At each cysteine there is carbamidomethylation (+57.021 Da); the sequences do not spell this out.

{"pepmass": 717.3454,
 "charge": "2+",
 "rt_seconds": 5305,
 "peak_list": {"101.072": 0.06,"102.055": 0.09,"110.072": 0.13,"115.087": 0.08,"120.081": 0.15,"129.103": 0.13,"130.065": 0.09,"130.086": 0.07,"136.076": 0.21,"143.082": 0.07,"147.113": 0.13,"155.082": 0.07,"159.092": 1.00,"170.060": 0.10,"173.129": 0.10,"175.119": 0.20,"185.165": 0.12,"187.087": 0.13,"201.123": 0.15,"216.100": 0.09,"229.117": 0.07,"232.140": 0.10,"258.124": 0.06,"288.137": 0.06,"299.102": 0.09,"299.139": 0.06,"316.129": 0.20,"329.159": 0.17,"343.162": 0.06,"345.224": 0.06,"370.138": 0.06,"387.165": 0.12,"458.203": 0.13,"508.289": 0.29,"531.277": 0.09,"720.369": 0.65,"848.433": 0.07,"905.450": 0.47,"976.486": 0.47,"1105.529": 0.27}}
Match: AAWEAGQPDYLGR, probability 99%
Formula: C64H92N18O20
Bond coverage: 10 of 12
Source protein: Glycogenin-1 (gyg-1, H2KYQ5)
Protein's organism: Caenorhabditis elegans
Annotation: y1 175.119 | y2 232.140 | y3 345.224 | y4 508.289 | y6 720.369 | y7 848.433 | y8 905.450 | y9 976.486 | y10 1105.529 | b2 143.082 | b3 329.159 | b4 458.203 | a2 115.087 | int. AW 258.124 | int. WE-CO 288.137 | int. WE 316.129 | int. AWE 387.165 | imm(Q) 101.072 | imm(E) 102.055 | imm(Y) 136.076 | imm(W) 159.092

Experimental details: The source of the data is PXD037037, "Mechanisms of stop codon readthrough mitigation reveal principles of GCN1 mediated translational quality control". Species listed for the study: Caenorhabditis elegans and Homo sapiens. Proteolysis was carried out with trypsin. Acquisition: HCD on Q Exactive HF.